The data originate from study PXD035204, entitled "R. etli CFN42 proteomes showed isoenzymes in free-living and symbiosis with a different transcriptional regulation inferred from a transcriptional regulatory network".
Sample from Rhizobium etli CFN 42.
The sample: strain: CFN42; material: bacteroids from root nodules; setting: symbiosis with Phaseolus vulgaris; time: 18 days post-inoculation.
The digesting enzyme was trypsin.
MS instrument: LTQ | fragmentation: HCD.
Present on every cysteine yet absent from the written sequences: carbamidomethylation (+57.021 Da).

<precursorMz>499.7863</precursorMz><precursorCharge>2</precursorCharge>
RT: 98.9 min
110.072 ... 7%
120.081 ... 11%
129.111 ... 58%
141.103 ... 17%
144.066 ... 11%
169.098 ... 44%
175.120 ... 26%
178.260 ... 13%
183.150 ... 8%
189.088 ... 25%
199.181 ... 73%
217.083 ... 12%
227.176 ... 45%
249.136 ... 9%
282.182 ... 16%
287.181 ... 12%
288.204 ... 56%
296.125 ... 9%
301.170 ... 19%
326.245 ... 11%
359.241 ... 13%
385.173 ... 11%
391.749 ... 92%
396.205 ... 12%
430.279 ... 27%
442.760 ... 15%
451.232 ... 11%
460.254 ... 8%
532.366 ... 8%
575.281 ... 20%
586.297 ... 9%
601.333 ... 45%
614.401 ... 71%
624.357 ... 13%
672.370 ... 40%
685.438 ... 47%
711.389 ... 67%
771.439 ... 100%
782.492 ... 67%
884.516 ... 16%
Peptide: DTPAIAAALR
Estimated confidence: 99%
Close rivals: none in contention
Theoretical neutral mass: 997.5556 Da | Protein's organism: Rhizobium etli | Measured neutral mass: 997.558 Da | Residues the ladder does not order: D1-T2, I5-A6
Peak annotations: y(1) at 175.120, a(2) at 189.088, b(2) at 217.083, internal-PAI at 282.182, y(2) at 288.204, b(3)-18 at 296.125, y(3) at 359.241, b(4) at 385.173, y(8)^2 at 391.749, y(4) at 430.279, y(6) at 614.401, y(7) at 685.438, y(8) at 782.492
Looks chimeric with: LIVAPTDLR, charge 2, m/z 499.31; its peaks: b(2) at 227.176, b(3) at 326.245, y(5) at 601.333, y(6) at 672.370, y(7) at 771.439